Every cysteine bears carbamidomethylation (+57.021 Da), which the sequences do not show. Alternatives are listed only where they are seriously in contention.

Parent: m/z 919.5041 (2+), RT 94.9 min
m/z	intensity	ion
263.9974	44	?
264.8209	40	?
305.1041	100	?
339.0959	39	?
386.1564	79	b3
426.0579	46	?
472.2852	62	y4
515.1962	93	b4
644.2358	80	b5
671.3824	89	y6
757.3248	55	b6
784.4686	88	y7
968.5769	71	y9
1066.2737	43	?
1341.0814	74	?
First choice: (+27.99)-IEDEEILAILAQPLSR
Match probability: 0.90
PTMs: formylation on the N-terminus
Molecular formula: C81H136N20O28
Calculated monoisotopic mass: 1836.9833 Da
Mass error: +5.6 ppm
Bond coverage: 8 of 15
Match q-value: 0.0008
Protein: Curved DNA-binding protein (SMACR_01860, A0A8S8ZYR5)
Observed mass: 1836.994 Da
Residues the ladder does not order: I1-D3, A8-I9, A11-Q12, P13-R16

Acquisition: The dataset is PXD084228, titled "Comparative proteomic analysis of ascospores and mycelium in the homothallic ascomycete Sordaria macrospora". The sample was taken from Sordaria macrospora. Experimental condition: genotype: wild type; medium: SWG medium. Digestion: trypsin. MS instrument: Q Exactive HF | fragmentation: HCD.